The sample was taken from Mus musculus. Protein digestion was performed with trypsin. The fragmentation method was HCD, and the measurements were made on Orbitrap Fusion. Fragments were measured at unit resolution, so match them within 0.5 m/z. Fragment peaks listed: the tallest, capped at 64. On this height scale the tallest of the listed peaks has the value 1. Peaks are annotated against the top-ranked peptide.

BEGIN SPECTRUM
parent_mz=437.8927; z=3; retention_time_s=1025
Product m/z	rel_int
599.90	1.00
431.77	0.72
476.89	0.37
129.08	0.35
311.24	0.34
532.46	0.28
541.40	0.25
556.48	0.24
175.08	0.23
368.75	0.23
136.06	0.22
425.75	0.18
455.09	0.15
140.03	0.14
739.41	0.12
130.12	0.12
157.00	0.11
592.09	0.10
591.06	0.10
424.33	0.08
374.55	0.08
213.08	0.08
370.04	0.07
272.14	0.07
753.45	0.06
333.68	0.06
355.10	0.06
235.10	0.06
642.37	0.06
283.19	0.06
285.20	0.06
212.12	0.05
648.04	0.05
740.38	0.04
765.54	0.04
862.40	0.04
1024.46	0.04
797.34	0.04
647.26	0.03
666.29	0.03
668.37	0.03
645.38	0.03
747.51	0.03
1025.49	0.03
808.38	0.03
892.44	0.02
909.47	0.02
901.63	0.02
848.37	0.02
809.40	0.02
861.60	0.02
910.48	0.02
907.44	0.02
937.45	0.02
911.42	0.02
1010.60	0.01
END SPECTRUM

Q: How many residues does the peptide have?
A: Number of residues: 11.

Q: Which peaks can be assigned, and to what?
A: 175.08 = y1; 666.29 = y5; 333.68 = y5 2+; 753.45 = y6; 909.47 = y7; 455.09 = y7 2+; 1024.46 = y8; 556.48 = y9 2+; 599.90 = y10 2+; 157.00 = y1-H2O; 272.14 = y2-NH3; 591.06 = y10-H2O 2+; 541.40 = b5-H2O; 431.77 = p-H2O 3+; 136.06 = immonium Y; 1025.49 = y8 isotope

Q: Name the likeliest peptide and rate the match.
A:
#1 ISSDRSYTLNR (confidence 0.99)

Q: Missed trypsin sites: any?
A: 1, located after R5.

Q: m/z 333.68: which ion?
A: The peak at m/z 333.68 is assigned to y5 2+, which represents the last 5 residues (YTLNR), charge 2+.